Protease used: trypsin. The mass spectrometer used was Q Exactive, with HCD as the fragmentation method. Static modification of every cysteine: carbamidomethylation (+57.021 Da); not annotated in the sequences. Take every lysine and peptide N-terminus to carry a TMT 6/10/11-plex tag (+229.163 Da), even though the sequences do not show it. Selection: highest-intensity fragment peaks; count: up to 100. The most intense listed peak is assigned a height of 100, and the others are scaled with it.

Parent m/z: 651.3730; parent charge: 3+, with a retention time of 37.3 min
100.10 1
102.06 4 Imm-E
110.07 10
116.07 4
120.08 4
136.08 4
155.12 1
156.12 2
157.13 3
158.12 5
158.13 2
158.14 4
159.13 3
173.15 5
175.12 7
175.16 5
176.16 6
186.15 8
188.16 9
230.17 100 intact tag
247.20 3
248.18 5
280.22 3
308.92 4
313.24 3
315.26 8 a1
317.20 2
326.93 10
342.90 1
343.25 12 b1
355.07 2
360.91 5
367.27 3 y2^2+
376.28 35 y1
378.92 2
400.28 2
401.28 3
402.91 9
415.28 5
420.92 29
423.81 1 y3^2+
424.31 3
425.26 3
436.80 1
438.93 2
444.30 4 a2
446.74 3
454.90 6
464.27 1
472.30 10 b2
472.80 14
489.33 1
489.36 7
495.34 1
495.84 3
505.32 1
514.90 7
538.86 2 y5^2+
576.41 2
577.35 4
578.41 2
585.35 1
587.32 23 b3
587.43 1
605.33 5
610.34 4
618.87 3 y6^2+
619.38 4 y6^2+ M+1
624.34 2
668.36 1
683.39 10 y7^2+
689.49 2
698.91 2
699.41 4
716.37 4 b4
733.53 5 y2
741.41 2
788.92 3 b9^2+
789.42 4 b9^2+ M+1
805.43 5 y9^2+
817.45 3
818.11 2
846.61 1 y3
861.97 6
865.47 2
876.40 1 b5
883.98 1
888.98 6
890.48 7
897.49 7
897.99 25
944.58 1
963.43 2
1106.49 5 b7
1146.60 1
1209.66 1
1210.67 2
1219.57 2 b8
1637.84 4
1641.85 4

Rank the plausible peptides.
LEDECTELKK
Estimated probability: 0.99

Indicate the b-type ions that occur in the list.
b1, b2, b3, b4, b5, b7, b8 and b9.